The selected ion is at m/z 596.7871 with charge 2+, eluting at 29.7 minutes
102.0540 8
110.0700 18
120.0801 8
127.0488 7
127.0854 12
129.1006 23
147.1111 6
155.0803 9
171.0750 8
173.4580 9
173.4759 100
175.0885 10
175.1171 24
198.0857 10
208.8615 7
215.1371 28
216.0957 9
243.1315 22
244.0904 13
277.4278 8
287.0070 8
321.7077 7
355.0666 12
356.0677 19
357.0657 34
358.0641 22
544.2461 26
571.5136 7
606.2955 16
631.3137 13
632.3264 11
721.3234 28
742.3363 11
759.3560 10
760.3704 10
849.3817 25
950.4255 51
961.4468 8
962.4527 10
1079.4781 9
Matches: {"IETQDTQAMR": "very high"}
Precursor error: +3.6 ppm
Explained intensity: 30%
Bond coverage: 5 of 9
Measured neutral mass: 1191.560 Da
Order taken from the database: I1-E2, T6-M9
Peak assignments: {"175.12": "y1", "606.30": "y5", "721.32": "y6", "849.38": "y7", "950.43": "y8", "243.13": "b2", "215.14": "a2", "102.05": "Imm-E"}

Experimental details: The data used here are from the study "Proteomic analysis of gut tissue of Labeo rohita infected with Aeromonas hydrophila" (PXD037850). Source organism: Labeo rohita. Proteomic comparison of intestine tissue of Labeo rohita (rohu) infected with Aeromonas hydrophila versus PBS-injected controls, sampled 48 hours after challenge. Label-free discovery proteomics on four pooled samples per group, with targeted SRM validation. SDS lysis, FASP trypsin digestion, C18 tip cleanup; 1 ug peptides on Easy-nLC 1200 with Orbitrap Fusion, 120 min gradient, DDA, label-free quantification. Sample details: material: intestine tissue; treatment: vehicle (PBS injection); time: 48 hours post infection. The digestion used trypsin. Which instrument and fragmentation? Orbitrap Fusion and HCD.